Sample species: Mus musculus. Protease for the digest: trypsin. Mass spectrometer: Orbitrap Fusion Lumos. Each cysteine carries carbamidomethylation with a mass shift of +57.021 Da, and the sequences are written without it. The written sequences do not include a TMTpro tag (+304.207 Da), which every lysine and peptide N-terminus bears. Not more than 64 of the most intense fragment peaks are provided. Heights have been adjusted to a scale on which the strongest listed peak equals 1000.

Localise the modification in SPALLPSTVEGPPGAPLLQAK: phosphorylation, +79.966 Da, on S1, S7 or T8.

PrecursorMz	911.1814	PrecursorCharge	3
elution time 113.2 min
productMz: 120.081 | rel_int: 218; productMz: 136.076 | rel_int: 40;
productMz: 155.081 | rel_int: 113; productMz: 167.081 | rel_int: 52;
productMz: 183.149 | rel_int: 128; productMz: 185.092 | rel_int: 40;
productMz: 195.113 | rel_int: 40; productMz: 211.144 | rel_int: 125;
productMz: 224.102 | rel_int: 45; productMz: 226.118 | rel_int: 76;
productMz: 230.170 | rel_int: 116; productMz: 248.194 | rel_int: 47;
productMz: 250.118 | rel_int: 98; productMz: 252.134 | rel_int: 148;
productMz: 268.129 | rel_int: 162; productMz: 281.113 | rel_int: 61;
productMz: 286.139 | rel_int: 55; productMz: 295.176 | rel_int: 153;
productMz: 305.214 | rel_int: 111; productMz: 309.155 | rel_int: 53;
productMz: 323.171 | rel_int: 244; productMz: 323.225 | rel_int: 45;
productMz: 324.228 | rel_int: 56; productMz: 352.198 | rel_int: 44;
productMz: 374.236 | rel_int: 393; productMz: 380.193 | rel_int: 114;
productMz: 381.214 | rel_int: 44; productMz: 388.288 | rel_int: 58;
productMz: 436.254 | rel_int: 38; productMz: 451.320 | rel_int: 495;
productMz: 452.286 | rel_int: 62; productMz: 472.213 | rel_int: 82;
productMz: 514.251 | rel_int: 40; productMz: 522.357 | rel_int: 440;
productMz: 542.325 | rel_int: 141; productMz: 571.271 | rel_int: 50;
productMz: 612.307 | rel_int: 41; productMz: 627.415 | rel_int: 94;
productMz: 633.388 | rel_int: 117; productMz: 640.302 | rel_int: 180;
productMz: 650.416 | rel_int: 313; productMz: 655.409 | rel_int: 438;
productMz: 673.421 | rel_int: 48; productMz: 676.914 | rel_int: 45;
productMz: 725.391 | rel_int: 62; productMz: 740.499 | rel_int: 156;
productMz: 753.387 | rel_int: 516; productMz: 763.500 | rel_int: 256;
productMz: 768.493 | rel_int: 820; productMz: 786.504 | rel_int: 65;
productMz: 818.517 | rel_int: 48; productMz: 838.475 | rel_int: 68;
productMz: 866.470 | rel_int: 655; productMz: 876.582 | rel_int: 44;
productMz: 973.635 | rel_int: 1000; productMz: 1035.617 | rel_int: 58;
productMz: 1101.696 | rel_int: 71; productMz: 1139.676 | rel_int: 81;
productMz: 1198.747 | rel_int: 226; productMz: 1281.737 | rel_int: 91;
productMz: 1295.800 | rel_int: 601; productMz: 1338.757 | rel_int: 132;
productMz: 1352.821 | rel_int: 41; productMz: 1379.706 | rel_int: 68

Modification at S1 explains b3 at 640.302, b4 at 753.387 and b5 at 866.470; modification at S7 does not. What is seen for b3 at 640.302, b4 at 753.387 and b5 at 866.470 fits S1 and does not fit T8. The modified site is S1, giving S[+79.9663]PALLPSTVEGPPGAPLLQAK.

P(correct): 99%
Labelled peaks:
- y1 +K, 451.32
- y2 +A, 522.36
- y3 +Q, 650.42
- y4 +L, 763.50
- y5 +L, 876.58
- y6 +P, 973.64
- y8 +GA, 1101.70
- y9 +P, 1198.75
- y10 +P, 1295.80
- y11 +G, 1352.82
- y11++, 676.91
- b1 +S[+79.9663], 472.21
- b3 +PA, 640.30
- b4 +L, 753.39
- b5 +L, 866.47
- b10, 1379.71
- y3-NH3, 633.39
- b3-H3PO4, 542.33
- b4-H3PO4, 655.41
- b5-H3PO4, 768.49
- b10-H3PO4, 1281.74
- b11-H3PO4, 1338.76
- a3, 612.31
- a4, 725.39
- a5, 838.48
- internal-GP, 155.08
- internal-PS-H2O, 167.08
- internal-LP-CO, 183.15
- internal-PS, 185.09
- internal-PP, 195.11
- internal-LP, 211.14
- internal-PGA, 226.12
- internal-GPP, 252.13
- internal-PST-H2O, 268.13
- internal-PST, 286.14
- internal-GPPG, 309.16
- internal-PPGA, 323.17
- internal-LLP, 324.23
- internal-PGAPL, 436.25
- internal-PLLQ, 452.29
- internal-PSTVE, 514.25
- internal-PSTVEG, 571.27
- tag ion, 305.21